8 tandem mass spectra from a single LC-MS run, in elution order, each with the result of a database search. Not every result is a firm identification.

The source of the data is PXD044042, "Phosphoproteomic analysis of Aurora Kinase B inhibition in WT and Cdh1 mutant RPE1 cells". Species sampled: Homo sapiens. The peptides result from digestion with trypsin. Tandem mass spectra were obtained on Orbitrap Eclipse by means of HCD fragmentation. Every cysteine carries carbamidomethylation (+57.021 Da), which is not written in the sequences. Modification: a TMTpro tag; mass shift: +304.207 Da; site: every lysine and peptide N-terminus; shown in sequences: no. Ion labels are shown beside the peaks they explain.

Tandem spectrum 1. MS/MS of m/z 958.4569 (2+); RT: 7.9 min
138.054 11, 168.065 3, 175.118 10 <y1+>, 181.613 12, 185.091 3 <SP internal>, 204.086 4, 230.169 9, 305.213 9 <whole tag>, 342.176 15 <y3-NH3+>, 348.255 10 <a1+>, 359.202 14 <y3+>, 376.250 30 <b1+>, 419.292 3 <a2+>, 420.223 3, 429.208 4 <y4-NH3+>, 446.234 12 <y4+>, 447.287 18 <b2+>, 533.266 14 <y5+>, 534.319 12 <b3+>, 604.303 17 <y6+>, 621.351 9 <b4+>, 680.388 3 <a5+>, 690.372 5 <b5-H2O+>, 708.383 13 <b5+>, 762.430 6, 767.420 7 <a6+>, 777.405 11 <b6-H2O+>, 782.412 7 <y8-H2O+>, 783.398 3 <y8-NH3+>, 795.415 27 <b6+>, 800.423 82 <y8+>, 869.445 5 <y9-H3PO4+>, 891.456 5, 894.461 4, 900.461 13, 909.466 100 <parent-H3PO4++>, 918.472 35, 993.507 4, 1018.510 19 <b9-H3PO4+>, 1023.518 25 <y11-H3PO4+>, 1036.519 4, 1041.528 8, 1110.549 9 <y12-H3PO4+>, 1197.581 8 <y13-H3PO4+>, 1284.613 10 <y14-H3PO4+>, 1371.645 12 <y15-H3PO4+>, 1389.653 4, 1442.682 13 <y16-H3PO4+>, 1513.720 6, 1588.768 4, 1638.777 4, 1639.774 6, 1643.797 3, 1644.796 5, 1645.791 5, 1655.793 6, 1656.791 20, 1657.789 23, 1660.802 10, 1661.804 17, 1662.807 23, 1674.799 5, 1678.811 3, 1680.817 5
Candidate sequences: {"AASSSSPGS[+79.9663]PVASSPSR": 0.99}
Bond coverage: 12 of 16; Neutral mass: 1914.899 Da

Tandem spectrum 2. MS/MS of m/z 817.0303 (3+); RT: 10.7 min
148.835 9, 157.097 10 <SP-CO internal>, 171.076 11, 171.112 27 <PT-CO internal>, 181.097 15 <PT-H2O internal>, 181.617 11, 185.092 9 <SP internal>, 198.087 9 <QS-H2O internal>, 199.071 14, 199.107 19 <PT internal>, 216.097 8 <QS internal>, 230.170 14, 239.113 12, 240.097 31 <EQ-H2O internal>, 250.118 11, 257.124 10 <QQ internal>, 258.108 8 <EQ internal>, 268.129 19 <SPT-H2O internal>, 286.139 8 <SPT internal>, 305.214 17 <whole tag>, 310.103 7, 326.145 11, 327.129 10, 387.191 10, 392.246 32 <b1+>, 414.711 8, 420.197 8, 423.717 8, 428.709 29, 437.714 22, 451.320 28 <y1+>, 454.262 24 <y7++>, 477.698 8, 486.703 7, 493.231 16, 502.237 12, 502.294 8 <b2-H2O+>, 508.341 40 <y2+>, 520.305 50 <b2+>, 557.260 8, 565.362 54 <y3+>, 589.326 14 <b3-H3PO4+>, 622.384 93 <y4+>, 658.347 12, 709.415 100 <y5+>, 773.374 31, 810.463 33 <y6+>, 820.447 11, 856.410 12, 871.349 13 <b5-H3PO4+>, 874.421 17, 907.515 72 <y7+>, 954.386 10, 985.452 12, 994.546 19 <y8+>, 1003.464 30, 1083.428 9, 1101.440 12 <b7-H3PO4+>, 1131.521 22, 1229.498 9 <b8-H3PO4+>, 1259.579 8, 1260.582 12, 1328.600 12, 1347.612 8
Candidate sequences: {"SQS[+79.9663]S[+79.9663]DTEQQSPTSGGGK": 0.85, "SQS[+79.9663]SDT[+79.9663]EQQSPTSGGGK": 0.10}
Bond coverage: 10 of 16; Neutral mass: 2448.069 Da

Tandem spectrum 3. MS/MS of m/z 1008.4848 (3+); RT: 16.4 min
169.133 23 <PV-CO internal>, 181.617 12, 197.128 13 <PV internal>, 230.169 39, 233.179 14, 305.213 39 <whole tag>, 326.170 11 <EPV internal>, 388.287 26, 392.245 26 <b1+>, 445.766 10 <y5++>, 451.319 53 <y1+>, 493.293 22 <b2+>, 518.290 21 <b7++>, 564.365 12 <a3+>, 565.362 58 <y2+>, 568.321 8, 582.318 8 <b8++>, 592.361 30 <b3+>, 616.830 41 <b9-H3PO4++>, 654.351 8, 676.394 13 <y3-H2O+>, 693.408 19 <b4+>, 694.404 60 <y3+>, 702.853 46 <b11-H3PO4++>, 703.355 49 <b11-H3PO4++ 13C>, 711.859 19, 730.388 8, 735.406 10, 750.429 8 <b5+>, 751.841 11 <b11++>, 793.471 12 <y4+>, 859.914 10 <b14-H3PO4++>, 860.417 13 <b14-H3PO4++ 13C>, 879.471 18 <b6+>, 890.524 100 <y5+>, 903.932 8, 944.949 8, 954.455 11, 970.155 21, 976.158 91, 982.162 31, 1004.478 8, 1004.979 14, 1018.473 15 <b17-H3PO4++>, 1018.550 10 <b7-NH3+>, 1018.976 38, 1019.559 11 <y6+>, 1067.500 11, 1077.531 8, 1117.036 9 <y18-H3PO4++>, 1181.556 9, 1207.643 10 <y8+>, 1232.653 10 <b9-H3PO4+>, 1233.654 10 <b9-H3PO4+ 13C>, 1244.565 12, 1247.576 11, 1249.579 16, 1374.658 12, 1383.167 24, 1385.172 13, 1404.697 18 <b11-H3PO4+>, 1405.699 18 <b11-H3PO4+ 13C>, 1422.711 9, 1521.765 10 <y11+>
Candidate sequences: {"STVTGERQS[+79.9663]GDGQESTEPVENK": 0.99}
Bond coverage: 16 of 21; Neutral mass: 3022.433 Da

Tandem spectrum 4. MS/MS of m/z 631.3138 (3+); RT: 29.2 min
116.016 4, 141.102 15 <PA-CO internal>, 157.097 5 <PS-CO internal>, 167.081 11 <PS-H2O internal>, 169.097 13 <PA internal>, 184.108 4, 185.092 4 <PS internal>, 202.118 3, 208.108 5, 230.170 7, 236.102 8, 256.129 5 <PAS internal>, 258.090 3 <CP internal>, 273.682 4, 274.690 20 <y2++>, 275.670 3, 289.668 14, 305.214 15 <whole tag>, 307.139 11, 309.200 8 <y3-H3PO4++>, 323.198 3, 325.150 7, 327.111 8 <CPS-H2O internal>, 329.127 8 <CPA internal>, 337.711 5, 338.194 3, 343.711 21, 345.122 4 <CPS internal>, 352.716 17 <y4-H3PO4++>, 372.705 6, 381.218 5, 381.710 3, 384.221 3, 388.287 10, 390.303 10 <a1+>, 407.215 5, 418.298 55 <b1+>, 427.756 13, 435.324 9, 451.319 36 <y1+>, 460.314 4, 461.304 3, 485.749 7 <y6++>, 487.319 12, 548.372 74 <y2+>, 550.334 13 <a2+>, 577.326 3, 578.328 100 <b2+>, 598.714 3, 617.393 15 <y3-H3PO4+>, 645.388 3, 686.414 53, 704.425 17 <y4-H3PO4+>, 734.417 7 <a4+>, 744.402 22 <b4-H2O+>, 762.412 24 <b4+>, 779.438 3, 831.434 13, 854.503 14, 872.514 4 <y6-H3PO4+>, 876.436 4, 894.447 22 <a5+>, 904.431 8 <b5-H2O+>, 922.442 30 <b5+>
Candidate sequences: {"LCPSCPASS[+79.9663]PK": 0.99}
Bond coverage: 6 of 10; Neutral mass: 1890.920 Da

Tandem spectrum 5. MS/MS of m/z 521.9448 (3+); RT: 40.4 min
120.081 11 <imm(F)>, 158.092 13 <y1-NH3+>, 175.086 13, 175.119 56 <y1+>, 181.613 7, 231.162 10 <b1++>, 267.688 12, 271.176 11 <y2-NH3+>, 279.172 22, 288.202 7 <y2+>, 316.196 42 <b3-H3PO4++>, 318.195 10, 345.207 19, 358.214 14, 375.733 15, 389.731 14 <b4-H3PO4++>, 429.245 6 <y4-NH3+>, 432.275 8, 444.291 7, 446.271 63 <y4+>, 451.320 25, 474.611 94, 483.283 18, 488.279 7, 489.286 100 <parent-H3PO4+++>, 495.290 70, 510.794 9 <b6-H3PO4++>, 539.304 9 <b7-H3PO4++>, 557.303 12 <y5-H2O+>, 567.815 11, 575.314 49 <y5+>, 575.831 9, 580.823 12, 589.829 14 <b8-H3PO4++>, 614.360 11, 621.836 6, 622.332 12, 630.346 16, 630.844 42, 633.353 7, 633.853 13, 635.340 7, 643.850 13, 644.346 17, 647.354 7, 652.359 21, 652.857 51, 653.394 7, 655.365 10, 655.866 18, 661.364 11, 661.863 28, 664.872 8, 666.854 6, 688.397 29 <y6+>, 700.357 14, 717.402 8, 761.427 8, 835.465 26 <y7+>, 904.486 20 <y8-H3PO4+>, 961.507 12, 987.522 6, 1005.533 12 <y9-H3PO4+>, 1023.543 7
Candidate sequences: {"RTS[+79.9663]FLEGTLR": 0.95}
Bond coverage: 7 of 9; Neutral mass: 1562.813 Da

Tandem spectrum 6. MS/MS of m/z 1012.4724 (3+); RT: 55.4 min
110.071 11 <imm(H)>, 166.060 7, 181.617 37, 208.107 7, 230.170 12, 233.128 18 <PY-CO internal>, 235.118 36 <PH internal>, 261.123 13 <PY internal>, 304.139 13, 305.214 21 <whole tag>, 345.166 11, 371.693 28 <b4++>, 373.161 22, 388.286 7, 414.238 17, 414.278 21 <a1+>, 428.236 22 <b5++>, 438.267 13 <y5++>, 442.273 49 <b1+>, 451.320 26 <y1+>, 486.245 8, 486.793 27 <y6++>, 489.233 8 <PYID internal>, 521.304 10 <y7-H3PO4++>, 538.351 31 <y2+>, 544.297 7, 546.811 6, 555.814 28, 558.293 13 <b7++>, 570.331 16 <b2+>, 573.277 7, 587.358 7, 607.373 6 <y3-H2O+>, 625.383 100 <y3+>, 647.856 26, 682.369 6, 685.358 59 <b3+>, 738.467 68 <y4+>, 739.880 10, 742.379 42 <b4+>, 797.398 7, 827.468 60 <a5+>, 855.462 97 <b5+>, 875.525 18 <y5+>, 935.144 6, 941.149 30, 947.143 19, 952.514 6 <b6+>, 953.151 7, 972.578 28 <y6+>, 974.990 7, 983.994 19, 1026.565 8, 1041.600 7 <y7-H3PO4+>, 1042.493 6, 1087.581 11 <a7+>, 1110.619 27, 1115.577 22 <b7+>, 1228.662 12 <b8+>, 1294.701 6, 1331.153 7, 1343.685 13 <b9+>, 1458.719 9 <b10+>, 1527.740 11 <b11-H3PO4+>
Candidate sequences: {"HQDGLPYIDDS[+79.9663]PSSS[+79.9663]PHLSSK": 0.50, "HQDGLPYIDDSPSS[+79.9663]S[+79.9663]PHLSSK": 0.35, "HQDGLPYIDDSPS[+79.9663]SS[+79.9663]PHLSSK": 0.15}
Neutral mass: 3034.395 Da

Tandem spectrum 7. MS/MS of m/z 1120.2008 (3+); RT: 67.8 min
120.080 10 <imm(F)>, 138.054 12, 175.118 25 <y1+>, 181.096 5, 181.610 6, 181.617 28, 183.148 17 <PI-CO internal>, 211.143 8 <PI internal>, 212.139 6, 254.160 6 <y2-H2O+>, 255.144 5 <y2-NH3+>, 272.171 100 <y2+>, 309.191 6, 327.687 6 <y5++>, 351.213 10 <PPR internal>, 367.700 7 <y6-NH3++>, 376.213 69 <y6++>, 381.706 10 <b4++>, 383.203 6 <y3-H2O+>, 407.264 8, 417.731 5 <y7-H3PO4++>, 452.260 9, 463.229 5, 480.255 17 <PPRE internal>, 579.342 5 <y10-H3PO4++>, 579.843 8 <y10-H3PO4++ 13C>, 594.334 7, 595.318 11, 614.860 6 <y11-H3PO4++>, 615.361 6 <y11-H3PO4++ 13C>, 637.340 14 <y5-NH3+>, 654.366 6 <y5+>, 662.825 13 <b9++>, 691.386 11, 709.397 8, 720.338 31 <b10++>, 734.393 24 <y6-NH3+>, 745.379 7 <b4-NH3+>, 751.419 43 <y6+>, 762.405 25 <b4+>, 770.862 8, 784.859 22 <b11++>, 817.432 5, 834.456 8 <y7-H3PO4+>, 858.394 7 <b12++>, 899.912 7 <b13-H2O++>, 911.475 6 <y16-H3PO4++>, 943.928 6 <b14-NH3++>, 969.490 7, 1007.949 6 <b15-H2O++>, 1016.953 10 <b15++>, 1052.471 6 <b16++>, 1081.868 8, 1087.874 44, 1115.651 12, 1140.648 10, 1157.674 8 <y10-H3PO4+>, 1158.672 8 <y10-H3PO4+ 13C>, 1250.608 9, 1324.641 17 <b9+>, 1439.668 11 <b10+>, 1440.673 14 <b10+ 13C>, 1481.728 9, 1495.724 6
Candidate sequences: {"GREDVSNFDDEFTSEAPILT[+79.9663]PPREPR": 0.90}
Bond coverage: 11 of 25; Neutral mass: 3357.581 Da

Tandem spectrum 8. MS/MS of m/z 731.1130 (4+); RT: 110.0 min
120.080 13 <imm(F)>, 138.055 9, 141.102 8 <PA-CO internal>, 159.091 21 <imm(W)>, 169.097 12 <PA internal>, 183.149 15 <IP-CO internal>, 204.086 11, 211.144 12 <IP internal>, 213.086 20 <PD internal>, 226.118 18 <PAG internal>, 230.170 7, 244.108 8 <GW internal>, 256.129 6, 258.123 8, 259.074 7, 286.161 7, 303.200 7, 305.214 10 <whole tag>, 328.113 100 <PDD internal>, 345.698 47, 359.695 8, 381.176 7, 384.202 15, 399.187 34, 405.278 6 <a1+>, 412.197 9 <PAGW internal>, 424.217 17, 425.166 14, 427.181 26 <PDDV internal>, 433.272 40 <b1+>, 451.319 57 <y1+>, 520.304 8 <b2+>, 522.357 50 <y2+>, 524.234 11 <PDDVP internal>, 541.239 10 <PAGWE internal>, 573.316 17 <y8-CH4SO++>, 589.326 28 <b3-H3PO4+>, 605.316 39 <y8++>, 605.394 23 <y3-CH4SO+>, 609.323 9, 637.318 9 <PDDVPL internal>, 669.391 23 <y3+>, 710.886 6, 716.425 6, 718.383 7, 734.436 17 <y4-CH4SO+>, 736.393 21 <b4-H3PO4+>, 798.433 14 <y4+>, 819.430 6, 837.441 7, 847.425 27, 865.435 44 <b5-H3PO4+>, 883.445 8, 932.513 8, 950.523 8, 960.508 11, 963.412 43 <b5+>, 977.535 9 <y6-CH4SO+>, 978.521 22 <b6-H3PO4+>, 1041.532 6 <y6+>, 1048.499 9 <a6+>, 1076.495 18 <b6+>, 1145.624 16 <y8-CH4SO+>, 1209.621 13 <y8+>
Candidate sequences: {"QSS[+79.9663]FEIPDDVPLPAGWEM[+15.9949]AK": 0.95}
Bond coverage: 10 of 19; Neutral mass: 2920.423 Da